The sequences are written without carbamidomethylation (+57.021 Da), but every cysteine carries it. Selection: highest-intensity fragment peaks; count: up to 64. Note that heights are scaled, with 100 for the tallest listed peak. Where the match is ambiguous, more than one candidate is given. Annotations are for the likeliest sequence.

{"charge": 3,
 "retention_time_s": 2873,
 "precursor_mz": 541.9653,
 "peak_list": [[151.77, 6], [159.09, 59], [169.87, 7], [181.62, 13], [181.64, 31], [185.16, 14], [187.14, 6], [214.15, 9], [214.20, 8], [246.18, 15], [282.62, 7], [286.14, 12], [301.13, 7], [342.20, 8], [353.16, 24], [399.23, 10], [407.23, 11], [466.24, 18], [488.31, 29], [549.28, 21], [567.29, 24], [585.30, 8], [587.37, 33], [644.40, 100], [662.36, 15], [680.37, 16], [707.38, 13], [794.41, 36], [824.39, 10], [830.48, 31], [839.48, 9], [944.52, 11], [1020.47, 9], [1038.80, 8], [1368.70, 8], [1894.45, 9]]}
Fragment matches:
  246.18 y2 +VK
  488.31 y4 +EI
  587.37 y5 +V
  644.40 y6 +G
  830.48 y7 +W
  944.52 y8 +N
  353.16 b3 +TNH
  466.24 b4 +L
  567.29 b5 +T
  680.37 b6 +L
  794.41 b7 +N
  407.23 y7-NH3++
  549.28 b5-H2O
  662.36 b6-H2O
  286.14 internal GVE
  301.13 internal NW
  342.20 internal VEI
  159.09 imm W
Assignment: TNHLTLNWGVEIVK (confident, 99%)
Formula: C74H118N20O21 | Matched intensity: 72% | Cleavages seen: 9 of 13 | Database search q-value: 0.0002 | Protein match: Rho GDP-dissociation inhibitor (RDI1, Q12434) | Location: 188-201 | Taxon: Saccharomyces cerevisiae | Observed mass: 1622.874 Da | Stretches of unproven order: T1-H3, E11-I12, V13-K14

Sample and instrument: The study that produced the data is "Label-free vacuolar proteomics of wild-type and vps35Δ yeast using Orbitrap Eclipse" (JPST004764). Taxon: Saccharomyces cerevisiae. Recorded for this sample: strain: BY4741; material: isolated vacuoles; genotype: wild type; time: stationary phase. Peptides were produced with trypsin as the protease. The instrument in this experiment was Orbitrap Eclipse; ions were fragmented by HCD.